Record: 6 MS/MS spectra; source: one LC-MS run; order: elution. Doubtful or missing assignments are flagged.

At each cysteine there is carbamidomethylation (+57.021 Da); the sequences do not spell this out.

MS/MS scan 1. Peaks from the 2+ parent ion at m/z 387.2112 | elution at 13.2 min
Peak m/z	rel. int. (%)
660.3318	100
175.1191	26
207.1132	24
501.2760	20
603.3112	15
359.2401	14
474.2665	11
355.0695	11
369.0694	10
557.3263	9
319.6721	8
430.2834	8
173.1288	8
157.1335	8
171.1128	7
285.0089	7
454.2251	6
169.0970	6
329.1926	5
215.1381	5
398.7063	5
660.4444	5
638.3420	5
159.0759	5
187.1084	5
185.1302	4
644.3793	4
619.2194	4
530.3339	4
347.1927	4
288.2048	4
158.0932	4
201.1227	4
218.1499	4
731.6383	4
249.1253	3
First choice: AVEGELR
Probability correct: 30%
Could also be: LGAEDLR (confidence 25%); something unlisted (confidence 45%)
More than one peptide fits the precursor and some of the fragments.
Measured neutral mass: 772.408 Da
Matched peaks (first sequence):
- y1, 175.1191
- y2, 288.2048
- y4, 474.2665
- y5, 603.3112
- b2, 171.1128
- y1-NH3, 158.0932

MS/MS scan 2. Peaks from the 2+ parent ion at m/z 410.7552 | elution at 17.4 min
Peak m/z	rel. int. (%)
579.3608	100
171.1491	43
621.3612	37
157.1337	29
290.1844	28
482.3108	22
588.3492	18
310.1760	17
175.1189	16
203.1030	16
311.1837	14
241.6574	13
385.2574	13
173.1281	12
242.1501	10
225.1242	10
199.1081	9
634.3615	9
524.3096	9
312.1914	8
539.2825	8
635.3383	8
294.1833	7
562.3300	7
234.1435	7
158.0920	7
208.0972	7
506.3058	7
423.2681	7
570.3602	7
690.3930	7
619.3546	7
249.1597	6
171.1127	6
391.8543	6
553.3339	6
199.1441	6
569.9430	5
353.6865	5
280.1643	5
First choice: LQPPPLR
Probability correct: 70%
Could also be: something unlisted (confidence 30%)
Measured neutral mass: 819.496 Da
Matched peaks:
- y1, 175.1189
- y3, 385.2574
- y4, 482.3108
- y4²⁺, 241.6574
- y5, 579.3608
- y5²⁺, 290.1844
- b2, 242.1501
- y1-NH3, 158.0920
- y5-NH3, 562.3300
- y6-NH3, 690.3930
- b2-NH3, 225.1242

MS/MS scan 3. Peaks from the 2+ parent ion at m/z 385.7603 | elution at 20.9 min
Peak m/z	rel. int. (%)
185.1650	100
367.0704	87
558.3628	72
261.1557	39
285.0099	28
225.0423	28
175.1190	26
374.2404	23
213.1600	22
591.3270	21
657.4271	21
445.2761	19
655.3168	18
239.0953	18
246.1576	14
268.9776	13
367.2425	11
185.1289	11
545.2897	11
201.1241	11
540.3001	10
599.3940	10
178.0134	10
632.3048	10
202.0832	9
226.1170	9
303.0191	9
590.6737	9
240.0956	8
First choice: IVIAINK
Probability correct: 90%
Share of listed intensity explained: 45%
Measured neutral mass: 769.506 Da
Matched peaks:
- y2, 261.1557
- y3, 374.2404
- y4, 445.2761
- y5, 558.3628
- y6, 657.4271
- b2, 213.1600
- a2, 185.1650
- IA internal, 185.1289

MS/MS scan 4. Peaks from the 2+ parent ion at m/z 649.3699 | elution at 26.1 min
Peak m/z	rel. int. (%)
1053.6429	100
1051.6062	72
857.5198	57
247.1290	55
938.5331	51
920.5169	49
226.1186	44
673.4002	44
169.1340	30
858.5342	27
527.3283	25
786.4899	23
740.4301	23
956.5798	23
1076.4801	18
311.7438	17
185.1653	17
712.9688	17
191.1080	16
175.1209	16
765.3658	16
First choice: unknown
Measured neutral mass: 1296.725 Da

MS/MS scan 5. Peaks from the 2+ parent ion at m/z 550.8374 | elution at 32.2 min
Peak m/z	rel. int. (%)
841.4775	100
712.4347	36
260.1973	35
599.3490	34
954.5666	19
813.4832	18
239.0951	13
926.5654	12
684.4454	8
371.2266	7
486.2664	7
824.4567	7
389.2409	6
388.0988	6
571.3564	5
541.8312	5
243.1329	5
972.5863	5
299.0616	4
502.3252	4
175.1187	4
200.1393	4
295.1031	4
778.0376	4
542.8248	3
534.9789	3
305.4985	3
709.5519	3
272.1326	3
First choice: GGGVIKSIEIK
Probability correct: 40%
Could also be: LSRELELLK (confidence 20%); something unlisted (confidence 40%)
More than one peptide fits the precursor and some of the fragments.
Measured neutral mass: 1099.660 Da
Matched peaks (first sequence):
- y2, 260.1973
- y3, 389.2409
- y4, 502.3252
- b7, 599.3490
- b8, 712.4347
- b9, 841.4775
- b10, 954.5666
- y3-H2O, 371.2266
- b9-NH3, 824.4567
- a7, 571.3564
- a8, 684.4454
- a9, 813.4832
- a10, 926.5654
- prec-H2O²⁺, 541.8312
- IE internal, 243.1329

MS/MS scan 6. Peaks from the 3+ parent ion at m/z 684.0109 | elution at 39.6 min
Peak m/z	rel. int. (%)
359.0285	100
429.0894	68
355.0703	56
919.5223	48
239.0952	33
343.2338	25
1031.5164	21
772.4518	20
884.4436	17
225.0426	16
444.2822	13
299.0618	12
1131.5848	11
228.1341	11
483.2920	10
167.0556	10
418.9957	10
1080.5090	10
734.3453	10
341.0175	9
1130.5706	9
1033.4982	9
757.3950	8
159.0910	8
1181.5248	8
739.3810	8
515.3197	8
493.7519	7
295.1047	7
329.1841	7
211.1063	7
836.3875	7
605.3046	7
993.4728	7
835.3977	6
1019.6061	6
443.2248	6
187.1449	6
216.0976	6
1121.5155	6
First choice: unknown
Measured neutral mass: 2049.011 Da

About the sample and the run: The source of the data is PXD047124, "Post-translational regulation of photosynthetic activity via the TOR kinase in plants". This sample is of Nicotiana benthamiana origin. Proteins were subjected to digestion with trypsin. Which instrument and fragmentation? Q Exactive and HCD.